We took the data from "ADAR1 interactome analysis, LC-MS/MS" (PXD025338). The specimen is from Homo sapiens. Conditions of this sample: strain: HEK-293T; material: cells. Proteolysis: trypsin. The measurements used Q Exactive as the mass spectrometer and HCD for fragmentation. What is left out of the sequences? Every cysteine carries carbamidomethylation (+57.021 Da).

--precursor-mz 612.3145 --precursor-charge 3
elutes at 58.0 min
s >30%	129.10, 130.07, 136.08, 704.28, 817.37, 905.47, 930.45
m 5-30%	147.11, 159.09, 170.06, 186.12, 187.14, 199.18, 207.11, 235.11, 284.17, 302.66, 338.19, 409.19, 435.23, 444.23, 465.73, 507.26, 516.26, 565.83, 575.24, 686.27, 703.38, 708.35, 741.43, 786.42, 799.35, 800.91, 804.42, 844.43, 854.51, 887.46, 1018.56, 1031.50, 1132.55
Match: FSGKSPVTTLLECMHK - 0.99
Elemental formula: C80H131N21O24S2 | Theoretical neutral mass: 1833.9117 Da | Precursor error: +5.4 ppm | Intensity explained: 78% | Bonds covered: 13 of 15 | Protein: Double-stranded RNA-specific adenosine deaminase (ADAR, P55265) | Location: 610-625 | Protein's organism: Homo sapiens | Precursor neutral mass: 1833.922 Da | Cleavage: one end was not made by the enzyme
Ions assigned:
ion	m/z
y1	147.11
y2	284.17
y4	575.24
y5	704.28
y6	817.37
y6(2+)	409.19
y7	930.45
y7(2+)	465.73
y8	1031.50
y8(2+)	516.26
y9	1132.55
y12(2+)	708.35
y14(2+)	800.91
y15(2+)	844.43
b2	235.11
b5	507.26
b6(2+)	302.66
b7	703.38
b8	804.42
b9	905.47
b10	1018.56
y1-H2O	129.10
y5-H2O	686.27
y6-H2O	799.35
b8-H2O	786.42
b9-H2O	887.46
b9-H2O(2+)	444.23
a2	207.11
int. GK	186.12